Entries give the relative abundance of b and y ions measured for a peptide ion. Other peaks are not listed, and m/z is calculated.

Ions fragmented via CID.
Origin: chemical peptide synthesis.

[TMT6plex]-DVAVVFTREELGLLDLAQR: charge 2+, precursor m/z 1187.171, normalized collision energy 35
* m/z=444.266 | int=2 | label=b2
* m/z=487.299 | int=31 | label=y4
* m/z=515.303 | int=5 | label=b3
* m/z=602.326 | int=2 | label=y5
* m/z=614.371 | int=7 | label=b4
* m/z=688.375 | int=1 | label=b10++
* m/z=713.440 | int=5 | label=b5
* m/z=715.410 | int=2 | label=y6
* m/z=773.427 | int=3 | label=b12++
* m/z=828.494 | int=2 | label=y7
* m/z=829.969 | int=3 | label=b13++
* m/z=830.954 | int=1 | label=y14++
* m/z=860.508 | int=4 | label=b6
* m/z=880.489 | int=2 | label=y15++
* m/z=885.515 | int=3 | label=y8
* m/z=886.511 | int=4 | label=b14++
* m/z=930.023 | int=2 | label=y16++
* m/z=944.025 | int=11 | label=b15++
* m/z=961.556 | int=2 | label=b7
* m/z=965.541 | int=5 | label=y17++
* m/z=998.599 | int=13 | label=y9
* m/z=1000.567 | int=4 | label=b16++
* m/z=1015.076 | int=100 | label=y18++
* m/z=1036.085 | int=6 | label=b17++
* m/z=1100.115 | int=11 | label=b18++
* m/z=1117.657 | int=2 | label=b8
* m/z=1127.642 | int=11 | label=y10
* m/z=1246.699 | int=6 | label=b9
* m/z=1256.684 | int=4 | label=y11
* m/z=1375.742 | int=12 | label=b10
* m/z=1488.826 | int=3 | label=b11
* m/z=1513.833 | int=1 | label=y13
* m/z=1658.932 | int=4 | label=b13
* m/z=1759.970 | int=2 | label=y15
* m/z=1772.016 | int=4 | label=b14
* m/z=1887.042 | int=46 | label=b15
* m/z=2000.127 | int=1 | label=b16

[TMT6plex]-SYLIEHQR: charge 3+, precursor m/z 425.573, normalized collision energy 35
* m/z=175.119 | int=5 | label=y1
* m/z=220.622 | int=22 | label=y3++
* m/z=285.143 | int=7 | label=y4++
* m/z=303.178 | int=22 | label=y2
* m/z=317.202 | int=1 | label=b1
* m/z=341.685 | int=18 | label=y5++
* m/z=398.227 | int=3 | label=y6++
* m/z=440.236 | int=54 | label=y3
* m/z=479.759 | int=3 | label=y7++
* m/z=480.266 | int=31 | label=b2
* m/z=486.771 | int=17 | label=b6++
* m/z=550.801 | int=18 | label=b7++
* m/z=569.279 | int=78 | label=y4
* m/z=593.350 | int=100 | label=b3
* m/z=682.363 | int=14 | label=y5
* m/z=706.434 | int=29 | label=b4
* m/z=835.476 | int=13 | label=b5

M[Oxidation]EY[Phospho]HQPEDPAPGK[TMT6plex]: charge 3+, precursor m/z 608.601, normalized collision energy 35
* m/z=265.679 | int=38 | label=y3++
* m/z=301.197 | int=1 | label=y4++
* m/z=349.724 | int=12 | label=y5++
* m/z=376.276 | int=3 | label=y1
* m/z=407.237 | int=4 | label=y6++
* m/z=433.297 | int=12 | label=y2
* m/z=506.168 | int=3 | label=b7++
* m/z=520.115 | int=4 | label=b3
* m/z=530.350 | int=70 | label=y3
* m/z=563.681 | int=14 | label=b8++
* m/z=584.314 | int=5 | label=y9++
* m/z=601.387 | int=3 | label=y4
* m/z=647.726 | int=100 | label=b10++
* m/z=652.843 | int=2 | label=y10++
* m/z=696.252 | int=3 | label=b11++
* m/z=698.440 | int=7 | label=y5
* m/z=774.358 | int=2 | label=y11++
* m/z=785.232 | int=3 | label=b5
* m/z=813.467 | int=2 | label=y6
* m/z=1011.328 | int=3 | label=b7
* m/z=1126.355 | int=10 | label=b8
* m/z=1294.445 | int=11 | label=b10

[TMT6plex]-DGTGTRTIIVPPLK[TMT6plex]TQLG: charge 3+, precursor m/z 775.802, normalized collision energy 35
* m/z=345.197 | int=11 | label=b1
* m/z=402.219 | int=1 | label=b2
* m/z=409.222 | int=9 | label=b6++
* m/z=418.230 | int=2 | label=y4
* m/z=459.746 | int=8 | label=b7++
* m/z=493.316 | int=6 | label=y7++
* m/z=503.266 | int=5 | label=b3
* m/z=516.288 | int=19 | label=b8++
* m/z=541.842 | int=38 | label=y8++
* m/z=560.288 | int=5 | label=b4
* m/z=572.830 | int=69 | label=b9++
* m/z=591.376 | int=2 | label=y9++
* m/z=622.364 | int=55 | label=b10++
* m/z=661.335 | int=9 | label=b5
* m/z=670.890 | int=30 | label=b11++
* m/z=704.460 | int=25 | label=y11++
* m/z=719.417 | int=5 | label=b12++
* m/z=754.984 | int=15 | label=y12++
* m/z=817.437 | int=1 | label=b6
* m/z=833.035 | int=3 | label=y13++
* m/z=883.559 | int=8 | label=y14++
* m/z=888.572 | int=4 | label=y6
* m/z=912.069 | int=4 | label=y15++
* m/z=918.484 | int=2 | label=b7
* m/z=954.588 | int=6 | label=b14++
* m/z=962.593 | int=3 | label=y16++
* m/z=985.624 | int=26 | label=y7
* m/z=991.104 | int=53 | label=y17++
* m/z=1005.112 | int=2 | label=b15++
* m/z=1031.568 | int=4 | label=b8
* m/z=1069.141 | int=4 | label=b16++
* m/z=1082.677 | int=100 | label=y8
* m/z=1144.652 | int=10 | label=b9
* m/z=1181.745 | int=10 | label=y9
* m/z=1243.721 | int=37 | label=b10
* m/z=1294.830 | int=3 | label=y10
* m/z=1407.914 | int=2 | label=y11
* m/z=1508.961 | int=2 | label=y12

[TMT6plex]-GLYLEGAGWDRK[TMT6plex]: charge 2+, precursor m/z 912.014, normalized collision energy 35
* m/z=287.192 | int=12 | label=b1
* m/z=376.276 | int=39 | label=y1
* m/z=400.276 | int=26 | label=b2
* m/z=509.785 | int=14 | label=y7++
* m/z=532.377 | int=100 | label=y2
* m/z=563.339 | int=47 | label=b3
* m/z=574.307 | int=3 | label=y8++
* m/z=630.849 | int=8 | label=y9++
* m/z=647.404 | int=7 | label=y3
* m/z=676.423 | int=35 | label=b4
* m/z=712.380 | int=8 | label=y10++
* m/z=724.380 | int=17 | label=b11++
* m/z=768.922 | int=8 | label=y11++
* m/z=805.466 | int=93 | label=b5
* m/z=833.483 | int=47 | label=y4
* m/z=862.487 | int=25 | label=b6
* m/z=890.505 | int=28 | label=y5
* m/z=933.524 | int=15 | label=b7
* m/z=961.542 | int=8 | label=y6
* m/z=990.546 | int=12 | label=b8
* m/z=1018.563 | int=93 | label=y7
* m/z=1147.606 | int=24 | label=y8
* m/z=1176.625 | int=6 | label=b9
* m/z=1260.690 | int=19 | label=y9
* m/z=1291.652 | int=86 | label=b10
* m/z=1423.753 | int=15 | label=y10
* m/z=1447.753 | int=13 | label=b11
* m/z=1536.837 | int=3 | label=y11